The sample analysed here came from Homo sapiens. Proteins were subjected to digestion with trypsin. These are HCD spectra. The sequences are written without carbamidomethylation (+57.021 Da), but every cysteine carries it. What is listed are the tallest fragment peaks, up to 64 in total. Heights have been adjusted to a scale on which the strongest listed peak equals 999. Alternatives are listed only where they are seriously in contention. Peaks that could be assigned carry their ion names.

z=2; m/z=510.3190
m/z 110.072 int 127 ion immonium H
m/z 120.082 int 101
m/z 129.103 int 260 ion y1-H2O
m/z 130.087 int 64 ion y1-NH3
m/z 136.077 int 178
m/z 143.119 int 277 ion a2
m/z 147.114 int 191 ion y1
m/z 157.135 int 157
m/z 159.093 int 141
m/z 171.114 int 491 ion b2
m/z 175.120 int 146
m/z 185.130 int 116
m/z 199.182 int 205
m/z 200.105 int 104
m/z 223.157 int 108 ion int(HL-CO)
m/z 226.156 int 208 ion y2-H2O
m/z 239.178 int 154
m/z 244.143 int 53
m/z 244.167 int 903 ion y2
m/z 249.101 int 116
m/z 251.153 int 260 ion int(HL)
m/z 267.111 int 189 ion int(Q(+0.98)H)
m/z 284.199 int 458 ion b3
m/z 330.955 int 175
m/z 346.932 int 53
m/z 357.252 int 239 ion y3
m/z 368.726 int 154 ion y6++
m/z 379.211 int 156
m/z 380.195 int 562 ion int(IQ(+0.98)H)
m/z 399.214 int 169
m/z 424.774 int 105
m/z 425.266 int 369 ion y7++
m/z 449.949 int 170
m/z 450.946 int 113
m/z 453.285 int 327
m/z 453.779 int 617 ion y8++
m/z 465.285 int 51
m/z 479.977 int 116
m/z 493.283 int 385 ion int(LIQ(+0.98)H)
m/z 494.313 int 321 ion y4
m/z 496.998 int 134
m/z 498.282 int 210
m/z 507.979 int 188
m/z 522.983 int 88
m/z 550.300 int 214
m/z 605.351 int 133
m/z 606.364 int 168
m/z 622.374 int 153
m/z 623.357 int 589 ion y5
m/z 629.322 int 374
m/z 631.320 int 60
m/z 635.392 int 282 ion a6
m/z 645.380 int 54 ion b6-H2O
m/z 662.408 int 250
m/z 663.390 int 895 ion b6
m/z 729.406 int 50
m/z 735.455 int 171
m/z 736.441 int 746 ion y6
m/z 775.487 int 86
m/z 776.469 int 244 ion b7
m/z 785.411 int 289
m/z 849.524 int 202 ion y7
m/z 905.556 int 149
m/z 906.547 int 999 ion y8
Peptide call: IGLIQ(+0.98)HLPK (99%)
PTMs: deamidation on Q5
Molecular formula: C48H82N12O12
Matched intensity: 64%
From protein: RING finger protein 11 (RNF11, Q9Y3C5)